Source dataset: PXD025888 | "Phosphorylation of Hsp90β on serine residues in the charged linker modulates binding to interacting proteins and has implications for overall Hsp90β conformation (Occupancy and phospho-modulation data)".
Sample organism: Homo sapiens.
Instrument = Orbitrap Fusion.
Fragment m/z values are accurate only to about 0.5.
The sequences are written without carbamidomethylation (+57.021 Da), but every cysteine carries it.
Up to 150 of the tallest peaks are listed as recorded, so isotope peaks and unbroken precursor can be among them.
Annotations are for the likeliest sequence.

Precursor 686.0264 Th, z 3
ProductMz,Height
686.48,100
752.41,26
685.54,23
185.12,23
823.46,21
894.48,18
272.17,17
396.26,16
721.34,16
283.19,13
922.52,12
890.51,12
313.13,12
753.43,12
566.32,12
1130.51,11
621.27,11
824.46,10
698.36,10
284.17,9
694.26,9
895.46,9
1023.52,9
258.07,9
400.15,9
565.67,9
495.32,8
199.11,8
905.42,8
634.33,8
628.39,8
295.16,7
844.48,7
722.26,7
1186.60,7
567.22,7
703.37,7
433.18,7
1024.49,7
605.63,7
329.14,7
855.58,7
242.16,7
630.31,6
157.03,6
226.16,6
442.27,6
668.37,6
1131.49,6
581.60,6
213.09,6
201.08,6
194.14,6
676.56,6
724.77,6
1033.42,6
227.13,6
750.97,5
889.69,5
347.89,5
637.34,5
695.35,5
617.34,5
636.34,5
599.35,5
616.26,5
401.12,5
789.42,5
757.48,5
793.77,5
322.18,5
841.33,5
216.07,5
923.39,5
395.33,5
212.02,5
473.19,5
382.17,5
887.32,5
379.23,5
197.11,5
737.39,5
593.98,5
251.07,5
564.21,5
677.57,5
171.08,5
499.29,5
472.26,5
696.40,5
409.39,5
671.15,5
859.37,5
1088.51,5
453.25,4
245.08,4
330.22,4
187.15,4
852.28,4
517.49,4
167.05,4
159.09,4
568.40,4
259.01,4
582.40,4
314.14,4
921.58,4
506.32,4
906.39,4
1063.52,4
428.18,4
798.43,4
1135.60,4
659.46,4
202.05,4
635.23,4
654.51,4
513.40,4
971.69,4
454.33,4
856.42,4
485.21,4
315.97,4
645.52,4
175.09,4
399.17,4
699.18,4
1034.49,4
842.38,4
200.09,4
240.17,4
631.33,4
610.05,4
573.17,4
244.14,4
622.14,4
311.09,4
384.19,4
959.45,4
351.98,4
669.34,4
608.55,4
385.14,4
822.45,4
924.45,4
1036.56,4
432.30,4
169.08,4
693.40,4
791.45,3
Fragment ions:
226.16 → y2
283.19 → y3
322.18 → b4
379.23 → y4-NH3
396.26 → y4
495.32 → y5
506.32 → b6
566.32 → y6
616.26 → b7-H2O
634.33 → b7
635.23 → b7 M+1
668.37 → y14++
695.35 → y7
721.34 → b8
722.26 → b8 M+1
752.41 → y8
753.43 → y8 M+1
823.46 → y9
824.46 → y9 M+1
894.48 → y10
895.46 → y10 M+1
905.42 → b10
906.39 → b10 M+1
1023.52 → y11
1024.49 → y11 M+1
1033.42 → b11
1034.49 → b11 M+1
Possible identities:
  AGGK(+8)PSQSPSQEAAGEAVLGAK(+8), probability 0.99
Molecular formula: C73[13C]12H142N22[15N]4O32; Calculated monoisotopic mass: 2055.0567 Da; Observed mass: 2055.057 Da; Order taken from the database: A1-K4, P5-S6, P9-S10, A21-K22